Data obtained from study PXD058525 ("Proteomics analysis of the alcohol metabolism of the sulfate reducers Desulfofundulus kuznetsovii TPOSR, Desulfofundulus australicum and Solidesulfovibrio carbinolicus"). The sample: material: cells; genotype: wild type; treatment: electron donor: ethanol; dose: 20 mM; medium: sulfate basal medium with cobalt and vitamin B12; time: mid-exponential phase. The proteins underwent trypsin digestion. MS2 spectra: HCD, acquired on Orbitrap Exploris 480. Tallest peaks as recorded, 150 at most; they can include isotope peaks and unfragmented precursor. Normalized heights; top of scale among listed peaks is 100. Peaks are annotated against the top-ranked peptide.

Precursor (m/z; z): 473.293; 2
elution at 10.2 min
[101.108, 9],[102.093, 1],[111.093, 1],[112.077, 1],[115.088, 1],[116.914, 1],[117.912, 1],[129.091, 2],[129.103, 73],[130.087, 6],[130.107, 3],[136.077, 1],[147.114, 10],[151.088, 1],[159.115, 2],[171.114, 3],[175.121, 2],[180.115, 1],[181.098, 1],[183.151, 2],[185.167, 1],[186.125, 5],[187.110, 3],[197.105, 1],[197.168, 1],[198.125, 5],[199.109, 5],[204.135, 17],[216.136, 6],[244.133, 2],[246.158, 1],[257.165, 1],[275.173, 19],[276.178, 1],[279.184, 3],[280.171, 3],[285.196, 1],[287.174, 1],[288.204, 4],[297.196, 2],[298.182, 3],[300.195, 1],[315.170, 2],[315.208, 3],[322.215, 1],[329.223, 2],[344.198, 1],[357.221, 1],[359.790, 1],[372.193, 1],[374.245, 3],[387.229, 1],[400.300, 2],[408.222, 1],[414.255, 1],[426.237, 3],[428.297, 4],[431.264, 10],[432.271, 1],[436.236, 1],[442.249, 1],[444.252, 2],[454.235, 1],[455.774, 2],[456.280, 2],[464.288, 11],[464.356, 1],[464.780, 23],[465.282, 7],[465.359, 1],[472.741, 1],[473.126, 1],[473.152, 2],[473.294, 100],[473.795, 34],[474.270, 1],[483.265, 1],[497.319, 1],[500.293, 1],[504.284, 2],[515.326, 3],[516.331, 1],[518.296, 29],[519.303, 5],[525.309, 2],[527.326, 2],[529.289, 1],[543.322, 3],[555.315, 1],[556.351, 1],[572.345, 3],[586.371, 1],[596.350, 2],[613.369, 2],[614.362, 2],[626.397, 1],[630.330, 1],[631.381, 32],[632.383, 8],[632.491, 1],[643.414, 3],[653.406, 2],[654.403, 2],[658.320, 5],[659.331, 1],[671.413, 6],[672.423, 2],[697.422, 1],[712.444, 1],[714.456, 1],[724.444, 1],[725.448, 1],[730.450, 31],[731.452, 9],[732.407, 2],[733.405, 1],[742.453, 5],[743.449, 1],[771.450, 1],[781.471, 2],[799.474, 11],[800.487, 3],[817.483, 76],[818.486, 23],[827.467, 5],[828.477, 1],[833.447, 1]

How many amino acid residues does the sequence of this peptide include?
10 residues long.

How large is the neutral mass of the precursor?
Result 944.571 Da; calc: (m/z − 1.00728) × 2.

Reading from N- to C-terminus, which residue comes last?
Lysine, written K.

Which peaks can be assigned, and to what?
473.294 (p++), 817.483 (y9), 129.103 (y1-H2O), 473.795 (p++ isotope), 631.381 (y7), 730.450 (y8), 518.296 (y6), 464.780 (p-NH3++), 818.486 (y9 isotope), 275.173 (y3), 204.135 (y2), 464.288 (p-H2O++), 799.474 (b9), 147.114 (y1), 431.264 (y5), 731.452 (y8 isotope), 101.108 (a1), 632.383 (y7 isotope), 465.282 (p-NH3++ isotope), 671.413 (b7), 130.087 (y1-NH3), 216.136 (b2), 198.125 (b2-H2O), 199.109 (b2-NH3), 519.303 (y6 isotope), 186.125 (y2-H2O), 742.453 (b8), 171.114 (int. VA), 572.345 (b6), 130.107 (y1-H2O isotope), 315.208 (b3), 298.182 (b3-NH3), 374.245 (y4), 187.110 (y2-NH3), 643.414 (a7), 515.326 (b5), 297.196 (b3-H2O), 315.170 (int. SGVA), 244.133 (int. SGV), 653.406 (b7-H2O), 613.369 (y7-H2O), 276.178 (y3 isotope), 432.271 (y5 isotope), 724.444 (b8-H2O), 257.165 (y3-H2O), 714.456 (a8), 300.195 (int. SVL), 712.444 (y8-H2O), 387.229 (int. SVLS), 516.331 (b5 isotope), 555.315 (b6-NH3), 725.448 (b8-H2O isotope)

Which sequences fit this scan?
  KSVLSGVAGK, 99%

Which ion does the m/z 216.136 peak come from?
m/z 216.136 is b2: the first 2 residues (KS), charge 1+.

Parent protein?
ATP synthase subunit delta (atpH, A0A4V0YR96, Solidesulfovibrio carbinolicus), residues 61 to 70.

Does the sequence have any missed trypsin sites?
No cut occurred after K1, so the count is 1.